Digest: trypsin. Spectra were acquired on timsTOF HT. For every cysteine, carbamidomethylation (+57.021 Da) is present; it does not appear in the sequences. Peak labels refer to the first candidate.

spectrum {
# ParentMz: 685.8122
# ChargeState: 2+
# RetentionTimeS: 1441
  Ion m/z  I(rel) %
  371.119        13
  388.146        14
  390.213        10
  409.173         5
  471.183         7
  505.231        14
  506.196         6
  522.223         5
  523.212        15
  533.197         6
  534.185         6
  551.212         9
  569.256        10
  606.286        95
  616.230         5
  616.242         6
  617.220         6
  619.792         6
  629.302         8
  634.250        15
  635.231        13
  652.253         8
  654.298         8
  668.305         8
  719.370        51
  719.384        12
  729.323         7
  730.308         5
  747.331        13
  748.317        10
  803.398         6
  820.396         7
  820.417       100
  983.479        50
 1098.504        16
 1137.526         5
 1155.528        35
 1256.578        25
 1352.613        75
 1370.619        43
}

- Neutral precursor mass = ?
  Computed: 1369.610 Da. Method: (m/z − 1.00728) × 2.

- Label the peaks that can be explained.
  y3+ +NTR: 390.213
y4+ +D: 505.231
y5+ +T: 606.286
y6+ +I: 719.370
y7+ +T: 820.417
y8+ +Y: 983.479
y9+ +D: 1098.504
y10+ +G: 1155.528
y11+ +T: 1256.578
b4+: 388.146
b5+ +Y: 551.212
b6+ +T: 652.253
y7-NH3+: 803.398
y10-H2O+: 1137.526
y10-H2O++: 569.256
y11-H2O++: 619.792
b4-NH3+: 371.119
b5-H2O+: 533.197
b5-NH3+: 534.185
b6-H2O+: 634.250
b6-NH3+: 635.231
b7-H2O+: 747.331
b7-NH3+: 748.317
a5+: 523.212
prec+: 1370.619

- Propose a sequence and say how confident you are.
  * NTGDYTITDNTR (very high)